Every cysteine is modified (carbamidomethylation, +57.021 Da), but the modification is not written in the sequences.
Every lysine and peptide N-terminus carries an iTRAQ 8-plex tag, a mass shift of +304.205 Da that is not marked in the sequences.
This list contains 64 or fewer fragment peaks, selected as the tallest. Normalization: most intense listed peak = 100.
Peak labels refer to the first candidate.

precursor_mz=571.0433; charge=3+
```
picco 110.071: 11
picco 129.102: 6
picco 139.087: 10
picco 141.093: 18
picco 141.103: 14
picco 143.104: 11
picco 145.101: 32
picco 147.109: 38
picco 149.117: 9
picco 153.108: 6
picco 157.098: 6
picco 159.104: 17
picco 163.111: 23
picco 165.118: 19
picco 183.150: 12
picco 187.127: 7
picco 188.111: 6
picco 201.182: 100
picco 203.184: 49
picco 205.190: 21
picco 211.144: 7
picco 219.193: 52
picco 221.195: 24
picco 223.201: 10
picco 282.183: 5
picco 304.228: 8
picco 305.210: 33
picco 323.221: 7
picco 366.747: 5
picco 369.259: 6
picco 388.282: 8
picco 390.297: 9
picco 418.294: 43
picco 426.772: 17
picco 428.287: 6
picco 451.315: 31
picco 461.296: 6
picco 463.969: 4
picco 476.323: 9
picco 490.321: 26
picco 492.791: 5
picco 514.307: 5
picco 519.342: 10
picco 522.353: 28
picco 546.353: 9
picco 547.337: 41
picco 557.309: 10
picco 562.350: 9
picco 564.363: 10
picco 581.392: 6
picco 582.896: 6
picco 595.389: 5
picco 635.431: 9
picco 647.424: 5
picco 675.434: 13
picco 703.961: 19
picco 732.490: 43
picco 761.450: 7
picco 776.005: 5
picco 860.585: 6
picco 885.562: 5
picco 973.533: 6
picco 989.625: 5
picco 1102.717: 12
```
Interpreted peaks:
y1 +K 451.32
y2 +A 522.35
y3 +L 635.43
y4 +P 732.49
y4^2 366.75
y5^2 +K 582.90
y6^2 +E 647.42
b1 +L 418.29
b2 +E 547.34
b3^2 +K 490.32
b5^2 +PL 595.39
a1 390.30
a2 519.34
cleaved tag 305.21
Plausible peptides:
  LEKPLAK (99%)
Molecular formula: C58[13C]21H139N18[15N]3O19; Calculated mass: 1710.1172 Da; Precursor mass error: -5.3 ppm; Intensity explained: 29%; Source protein: Antithrombin-III (SERPINC1, A0A452E4U5); Location: 321-327; Organism: Capra hircus; Residues whose order the peaks leave open: none

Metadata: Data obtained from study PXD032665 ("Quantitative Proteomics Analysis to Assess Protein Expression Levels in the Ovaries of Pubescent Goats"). Source organism: Capra hircus. Recorded for this sample: strain: Anhui white goat; material: ovary; itraq mix: prepubertal and pubertal ovaries. The protein sample was treated with trypsin for digestion. MS instrument: Q Exactive HF.